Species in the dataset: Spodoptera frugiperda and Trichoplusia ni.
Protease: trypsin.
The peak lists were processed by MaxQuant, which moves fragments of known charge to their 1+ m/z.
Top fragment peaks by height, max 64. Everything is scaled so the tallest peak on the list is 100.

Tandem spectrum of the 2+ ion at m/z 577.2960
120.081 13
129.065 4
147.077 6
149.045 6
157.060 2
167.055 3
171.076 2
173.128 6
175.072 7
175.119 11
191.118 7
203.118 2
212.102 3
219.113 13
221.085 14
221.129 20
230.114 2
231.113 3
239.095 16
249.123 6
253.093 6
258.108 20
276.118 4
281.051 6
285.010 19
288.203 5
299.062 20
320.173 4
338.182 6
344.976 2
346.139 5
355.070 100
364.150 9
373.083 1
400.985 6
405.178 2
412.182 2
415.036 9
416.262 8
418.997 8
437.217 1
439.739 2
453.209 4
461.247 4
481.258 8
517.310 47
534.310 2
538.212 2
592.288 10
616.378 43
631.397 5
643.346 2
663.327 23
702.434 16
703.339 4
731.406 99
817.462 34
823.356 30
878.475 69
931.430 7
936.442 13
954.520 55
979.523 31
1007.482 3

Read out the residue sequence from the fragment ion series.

For precursor m/z 577.2960 and charge 2+: neutral mass 1152.577 Da.

The y ladder begins at 19.018 (water plus a proton) and is read from the C-terminus:
y1 175.119: +156.101 = R
y2 288.203: +113.084 = L/I
y3 416.262: +128.059 = Q
y4 517.310: +101.048 = T
y5 616.378: +99.068 = V
y6 731.406: +115.028 = D
y7 878.475: +147.069 = F
y8 979.523: +101.048 = T
Final y -> MH+: 174.06 = possibly S + S

From a start of one proton (1.007), the b ions read from the N-terminal end:
b2 175.072: +174.065 = possibly S + S
b3 276.118: +101.046 = T
b5 538.212: +262.094 = tentatively D + F, or M + M, order unknown

Partial sequence: <gap 174.065>TFDVTQLR. L stands for leucine or isoleucine, which have the same mass.

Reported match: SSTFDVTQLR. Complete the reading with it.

SS accounts for the 174.065 gap (calc. 174.064).
Peptide mass: 1152.578 Da (calculated).

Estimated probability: 0.99
Peaks accounted for:
  120.081 immonium F
  147.077 a2
  157.060 b2-H2O
  175.072 b2
  175.119 y1
  212.102 internal-TQ-H2O
  221.129 internal-TF-CO
  230.114 internal-TQ
  231.113 internal-TF-H2O
  249.123 internal-TF
  258.108 b3-H2O
  276.118 b3
  288.203 y2
  346.139 internal-TFD-H2O
  364.150 internal-TFD
  405.178 b4-H2O
  416.262 y3
  439.739 y7(2+)
  481.258 y8-H2O(2+)
  517.310 y4
  538.212 b5
  616.378 y5
  731.406 y6
  878.475 y7
  979.523 y8